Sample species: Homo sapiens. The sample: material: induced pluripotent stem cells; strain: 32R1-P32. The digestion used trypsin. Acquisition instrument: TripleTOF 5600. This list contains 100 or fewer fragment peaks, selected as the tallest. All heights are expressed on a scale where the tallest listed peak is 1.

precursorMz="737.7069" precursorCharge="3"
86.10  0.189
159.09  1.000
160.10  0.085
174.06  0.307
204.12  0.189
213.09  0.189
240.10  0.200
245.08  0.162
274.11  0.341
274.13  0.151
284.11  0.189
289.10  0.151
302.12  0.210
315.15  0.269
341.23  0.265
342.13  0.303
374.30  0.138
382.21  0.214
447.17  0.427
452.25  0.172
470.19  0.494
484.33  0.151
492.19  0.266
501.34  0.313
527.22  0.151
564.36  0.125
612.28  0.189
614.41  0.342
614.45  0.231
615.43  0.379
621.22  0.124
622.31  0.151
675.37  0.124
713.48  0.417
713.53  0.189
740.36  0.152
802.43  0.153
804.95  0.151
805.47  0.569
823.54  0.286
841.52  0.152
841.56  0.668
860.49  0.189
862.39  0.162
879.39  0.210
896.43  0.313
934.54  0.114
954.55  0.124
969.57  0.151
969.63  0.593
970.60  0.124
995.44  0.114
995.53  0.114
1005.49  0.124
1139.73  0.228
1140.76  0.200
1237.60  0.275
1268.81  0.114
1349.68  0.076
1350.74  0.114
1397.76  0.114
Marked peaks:
* 501.34 = y(4)
* 614.41 = y(5)
* 841.56 = y(7)
* 1139.73 = y(10)
* 804.95 = y(14)^2
* 447.17 = a(3)
* 342.13 = internal PDE
* 470.19 = internal QPDE
* 527.22 = internal DWQP
* 159.09 = immonium W
Potential peptides:
* (ac)-MDWQPDEQGLQQVLQLLK | 0.90
PTMs: acetylation on the N-terminus; Chemical formula: C98H155N25O31S; Calculated monoisotopic mass: 2210.1042 Da; Intensity explained: 28%; From protein: Transportin-2 (TNPO2, O14787); Species: Homo sapiens; Measured neutral mass: 2210.099 Da; Order taken from the database: M1-Q4, P5-Q8, G9-Q11, Q12-V13, Q15-K18